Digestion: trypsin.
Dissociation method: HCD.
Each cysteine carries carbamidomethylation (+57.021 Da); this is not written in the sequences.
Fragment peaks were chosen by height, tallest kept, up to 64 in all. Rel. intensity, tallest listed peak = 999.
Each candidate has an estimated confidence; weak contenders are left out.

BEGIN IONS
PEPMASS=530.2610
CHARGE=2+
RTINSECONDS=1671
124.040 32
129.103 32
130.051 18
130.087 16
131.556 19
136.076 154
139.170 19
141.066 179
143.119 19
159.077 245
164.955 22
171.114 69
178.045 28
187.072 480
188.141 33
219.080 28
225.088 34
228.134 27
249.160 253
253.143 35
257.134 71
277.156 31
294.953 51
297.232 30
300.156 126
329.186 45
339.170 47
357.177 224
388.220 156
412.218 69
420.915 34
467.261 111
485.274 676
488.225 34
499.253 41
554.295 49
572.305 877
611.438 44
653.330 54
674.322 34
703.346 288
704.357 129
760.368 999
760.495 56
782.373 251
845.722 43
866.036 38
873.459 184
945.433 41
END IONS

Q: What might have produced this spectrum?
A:
1) GELGMSPPGSK (confidence 99%)

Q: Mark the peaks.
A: y1-H2O 129.103, y1-NH3 130.087, internal LG-CO 143.119, a2 159.077, internal LG 171.114, b2 187.072, internal MS 219.080, b3 300.156, b4-H2O 339.170, b4 357.177, y4 388.220, y5-H2O 467.261, y5 485.274, y6-H2O 554.295, y6 572.305, y7 703.346, y8 760.368, y9 873.459

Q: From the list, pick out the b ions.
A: b2, b3 and b4.

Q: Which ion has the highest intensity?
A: The ion observed at m/z 760.368 is y8. It represents the last 8 residues (GMSPPGSK), charge 1+.

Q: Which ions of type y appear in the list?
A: y4, y5, y6, y7, y8 and y9.

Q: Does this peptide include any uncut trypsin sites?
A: It has none.